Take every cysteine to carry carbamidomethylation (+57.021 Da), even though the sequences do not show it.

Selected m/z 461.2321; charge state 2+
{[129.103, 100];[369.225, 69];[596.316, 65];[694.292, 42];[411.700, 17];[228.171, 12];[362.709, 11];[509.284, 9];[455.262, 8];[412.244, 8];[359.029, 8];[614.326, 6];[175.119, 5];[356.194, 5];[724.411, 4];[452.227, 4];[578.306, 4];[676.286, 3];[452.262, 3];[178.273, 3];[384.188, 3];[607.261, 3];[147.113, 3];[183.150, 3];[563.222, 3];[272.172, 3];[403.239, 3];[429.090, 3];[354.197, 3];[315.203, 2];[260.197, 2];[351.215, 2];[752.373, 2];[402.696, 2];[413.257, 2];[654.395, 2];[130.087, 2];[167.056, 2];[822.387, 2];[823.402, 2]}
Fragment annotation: 175.119 -> y1; 272.172 -> y2; 369.225 -> y3; 607.261 -> y5; 694.292 -> y6; 822.387 -> y7; 411.700 -> y7²⁺; 228.171 -> b2; 315.203 -> b3; 351.215 -> y3-H2O; 452.262 -> y4-H3PO4; 509.284 -> y5-H3PO4; 596.316 -> y6-H3PO4; 676.286 -> y6-H2O; 724.411 -> y7-H3PO4; 362.709 -> y7-H3PO4²⁺; 402.696 -> y7-H2O²⁺; 455.262 -> b5-H3PO4; 412.244 -> precursor-H3PO4²⁺; 452.227 -> precursor-H2O²⁺; 823.402 -> y7+i
Leading candidate: VKSGT(ph)PPR
Probability: 0.99
Molecular formula: C36H65N12O14P; Theoretical neutral mass: 920.4481 Da; Error: +1.7 ppm; Bonds covered: 6 of 7

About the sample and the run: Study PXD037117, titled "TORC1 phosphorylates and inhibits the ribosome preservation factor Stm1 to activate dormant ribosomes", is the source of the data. The study's record names Saccharomyces cerevisiae and Homo sapiens. Sample conditions: extract: phosphopeptides (Fe(III)-IMAC enrichment). MS used: Orbitrap Fusion Lumos.